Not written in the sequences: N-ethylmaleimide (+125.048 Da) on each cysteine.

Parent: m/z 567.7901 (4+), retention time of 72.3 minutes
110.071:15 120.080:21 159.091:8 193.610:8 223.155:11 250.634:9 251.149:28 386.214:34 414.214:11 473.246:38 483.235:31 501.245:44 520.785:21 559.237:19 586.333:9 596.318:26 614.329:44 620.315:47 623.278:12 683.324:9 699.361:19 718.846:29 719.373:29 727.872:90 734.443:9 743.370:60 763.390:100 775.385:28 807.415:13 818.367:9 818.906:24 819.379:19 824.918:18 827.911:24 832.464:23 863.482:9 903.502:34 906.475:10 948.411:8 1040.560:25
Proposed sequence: HLYSLEAGDEIHALVFSPNR
Conf.: firm
Mods: none | Share of listed intensity explained: 85% | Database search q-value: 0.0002 | Observed mass: 2267.131 Da | Residues the ladder does not order: H1-L2, D9-I11, P18-R20
Explained peaks: 110.071 (immonium H) | 120.080 (immonium F) | 193.610 (y3(2+)) | 223.155 (a2) | 251.149 (b2) | 386.214 (y3) | 414.214 (b3) | 473.246 (y4) | 483.235 (b4-H2O) | 501.245 (b4) | 520.785 (y9(2+)) | 586.333 (a5) | 596.318 (b5-H2O) | 614.329 (b5) | 620.315 (y5) | 683.324 (b12(2+)) | 699.361 (y12(2+)) | 718.846 (b13(2+)) | 727.872 (y13(2+)) | 743.370 (b6) | 763.390 (y14(2+)) | 775.385 (b14(2+)) | 818.906 (y15-H2O(2+)) | 824.918 (b15(2+)) | 827.911 (y15(2+)) | 832.464 (y7) | 903.502 (y8) | 1040.560 (y9)

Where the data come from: Species listed for the study: Yarrowia lipolytica and Rhodotorula toruloides. The sample: strain: IFO0880; material: cells; method: label-free data-dependent acquisition, Orbitrap Fusion Lumos. Proteins were subjected to digestion with trypsin. Fragmentation mode: HCD.